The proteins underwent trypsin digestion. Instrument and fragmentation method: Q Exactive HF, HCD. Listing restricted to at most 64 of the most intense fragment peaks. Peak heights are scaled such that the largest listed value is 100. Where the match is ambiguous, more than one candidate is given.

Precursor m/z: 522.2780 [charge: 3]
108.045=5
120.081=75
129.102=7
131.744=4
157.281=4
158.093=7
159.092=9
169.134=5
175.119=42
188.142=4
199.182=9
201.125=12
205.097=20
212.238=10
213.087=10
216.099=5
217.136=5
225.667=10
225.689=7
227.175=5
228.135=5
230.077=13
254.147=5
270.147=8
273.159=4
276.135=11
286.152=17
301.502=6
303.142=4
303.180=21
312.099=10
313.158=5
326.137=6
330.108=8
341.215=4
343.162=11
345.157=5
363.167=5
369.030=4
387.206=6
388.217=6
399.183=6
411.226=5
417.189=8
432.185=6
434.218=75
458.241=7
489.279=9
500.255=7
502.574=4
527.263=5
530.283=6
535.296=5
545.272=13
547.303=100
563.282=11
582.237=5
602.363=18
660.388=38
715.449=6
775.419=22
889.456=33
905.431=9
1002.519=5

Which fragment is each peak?
mz,ion
175.119,y_1+ +R
303.180,y_2+ +Q
434.218,y_3+ +M
547.303,y_4+ +L
660.388,y_5+ +L
775.419,y_6+ +D
889.456,y_7+ +N
205.097,b_2+ +FG
276.135,b_3+ +A
363.167,b_4+ +S
563.282,b_6+ +SL
905.431,b_9+ +LND
158.093,y_1-NH3+
286.152,y_2-NH3+
417.189,y_3-NH3+
530.283,y_4-NH3+
345.157,b_4-H2O+
432.185,b_5-H2O+
545.272,b_6-H2O+
199.182,LL-CO internal
201.125,SL internal
216.099,GAS internal
227.175,LL internal
228.135,LN internal
230.077,ND internal
343.162,LND internal
120.081,immonium F

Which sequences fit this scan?
FGASSLLNDLLMQR - confident

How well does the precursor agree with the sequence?
Against the calculated m/z of 522.2766, the error is +2.7 ppm.

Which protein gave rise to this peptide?
Deoxyribose-phosphate aldolase (deoC, A0ABY6IHY5), residues 285 to 298.